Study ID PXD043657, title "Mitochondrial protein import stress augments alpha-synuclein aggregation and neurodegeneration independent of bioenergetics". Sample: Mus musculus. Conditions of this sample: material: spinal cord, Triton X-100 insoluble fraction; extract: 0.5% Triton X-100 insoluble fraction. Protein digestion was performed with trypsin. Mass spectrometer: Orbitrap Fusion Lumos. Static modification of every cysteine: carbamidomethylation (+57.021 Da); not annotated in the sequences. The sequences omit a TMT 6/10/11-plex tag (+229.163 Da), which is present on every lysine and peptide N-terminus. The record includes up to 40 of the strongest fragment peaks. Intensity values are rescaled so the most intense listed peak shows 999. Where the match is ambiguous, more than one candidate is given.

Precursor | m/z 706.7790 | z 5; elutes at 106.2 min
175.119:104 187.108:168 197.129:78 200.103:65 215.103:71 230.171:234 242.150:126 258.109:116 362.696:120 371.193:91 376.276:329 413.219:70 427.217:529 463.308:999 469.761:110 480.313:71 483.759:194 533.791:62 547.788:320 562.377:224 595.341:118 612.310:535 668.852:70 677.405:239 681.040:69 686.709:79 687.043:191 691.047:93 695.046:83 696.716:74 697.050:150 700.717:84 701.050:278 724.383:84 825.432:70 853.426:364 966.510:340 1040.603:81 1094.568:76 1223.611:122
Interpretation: LHDEEIQELQAQIQEQHVQIDVDVSK
Conf.: 90%
Explained intensity: 78%
Cleavages seen: 12 of 25
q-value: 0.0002
Neutral mass: 3528.859 Da
Order not fixed by the main ion series: L1-H2, Q10-V22
Interpreted peaks:
376.276 y1
463.308 y2
562.377 y3
677.405 y4
480.313 b2
595.341 b3
724.383 b4
362.696 b4^2
853.426 b5
427.217 b5^2
966.510 b6
483.759 b6^2
1094.568 b7
547.788 b7^2
1223.611 b8
612.310 b8^2
668.852 b9^2
825.432 a5
187.108 int VS
200.103 int QA
215.103 int DV
242.150 int IQ
258.109 int QE
371.193 int EIQ
230.171 intact tag